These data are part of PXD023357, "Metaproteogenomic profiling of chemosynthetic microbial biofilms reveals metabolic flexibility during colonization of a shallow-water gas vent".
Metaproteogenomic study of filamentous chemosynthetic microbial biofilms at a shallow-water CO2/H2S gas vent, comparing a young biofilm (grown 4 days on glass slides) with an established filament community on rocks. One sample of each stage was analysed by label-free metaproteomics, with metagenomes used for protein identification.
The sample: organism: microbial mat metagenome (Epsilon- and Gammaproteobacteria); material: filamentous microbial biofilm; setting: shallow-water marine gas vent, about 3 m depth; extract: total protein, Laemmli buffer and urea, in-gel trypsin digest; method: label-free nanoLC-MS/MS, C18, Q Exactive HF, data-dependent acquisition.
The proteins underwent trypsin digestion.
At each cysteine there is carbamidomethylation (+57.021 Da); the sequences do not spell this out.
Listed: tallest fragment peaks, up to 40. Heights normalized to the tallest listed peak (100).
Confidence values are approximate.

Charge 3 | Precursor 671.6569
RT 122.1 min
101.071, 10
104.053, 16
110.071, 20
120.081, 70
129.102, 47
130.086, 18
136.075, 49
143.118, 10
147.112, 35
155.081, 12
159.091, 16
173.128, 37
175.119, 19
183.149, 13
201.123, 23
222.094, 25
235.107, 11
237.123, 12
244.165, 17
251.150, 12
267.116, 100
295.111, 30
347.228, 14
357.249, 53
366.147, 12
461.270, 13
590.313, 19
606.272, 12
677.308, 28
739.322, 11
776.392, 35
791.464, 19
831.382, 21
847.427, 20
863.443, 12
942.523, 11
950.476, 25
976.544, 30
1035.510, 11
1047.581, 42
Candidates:
- KMM[+15.9949]AQAPGFSTAWENSLK - 0.60
- KM[+15.9949]MAQAPGFSTAWENSLK - 0.40
Same sequence; the site is what is uncertain.
Ions assigned, taking the likeliest candidate:
101.071 Imm-Q
104.053 Imm-M
120.081 Imm-F
129.102 y1-H2O
130.086 y1-NH3
147.112 y1
159.091 Imm-W
347.228 y3
461.270 y4
590.313 y5
606.272 b5
677.308 b6
776.392 y6
831.382 b8
847.427 y7
1035.510 y9